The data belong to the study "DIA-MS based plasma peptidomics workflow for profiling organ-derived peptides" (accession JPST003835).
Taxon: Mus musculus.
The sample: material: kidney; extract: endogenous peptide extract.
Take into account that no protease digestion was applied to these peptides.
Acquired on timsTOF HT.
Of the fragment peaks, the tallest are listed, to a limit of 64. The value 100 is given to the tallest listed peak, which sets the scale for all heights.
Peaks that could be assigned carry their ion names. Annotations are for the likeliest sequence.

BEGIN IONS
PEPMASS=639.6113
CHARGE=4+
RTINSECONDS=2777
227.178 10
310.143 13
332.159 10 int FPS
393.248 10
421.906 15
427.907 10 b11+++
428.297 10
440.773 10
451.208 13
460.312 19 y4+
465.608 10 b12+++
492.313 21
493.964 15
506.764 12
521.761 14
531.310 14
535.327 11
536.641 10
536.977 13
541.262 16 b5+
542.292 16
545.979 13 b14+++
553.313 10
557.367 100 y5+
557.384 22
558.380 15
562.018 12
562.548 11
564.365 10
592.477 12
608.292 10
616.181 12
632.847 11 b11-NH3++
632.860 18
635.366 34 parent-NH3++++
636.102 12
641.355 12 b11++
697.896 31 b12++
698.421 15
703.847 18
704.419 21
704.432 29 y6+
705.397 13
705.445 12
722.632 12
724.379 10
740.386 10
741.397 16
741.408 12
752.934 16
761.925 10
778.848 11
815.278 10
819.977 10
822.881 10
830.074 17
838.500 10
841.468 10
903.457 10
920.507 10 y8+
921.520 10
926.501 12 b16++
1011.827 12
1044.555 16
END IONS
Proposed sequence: PDQLSKEELKLLIQSEFPSLLK - fairly confident, 90%
Mods: none
Chemical formula: C117H195N27O36
Precursor error: -3.8 ppm
Share of listed intensity explained: 33%
Cleavages seen: 7 of 21
Observed mass: 2554.416 Da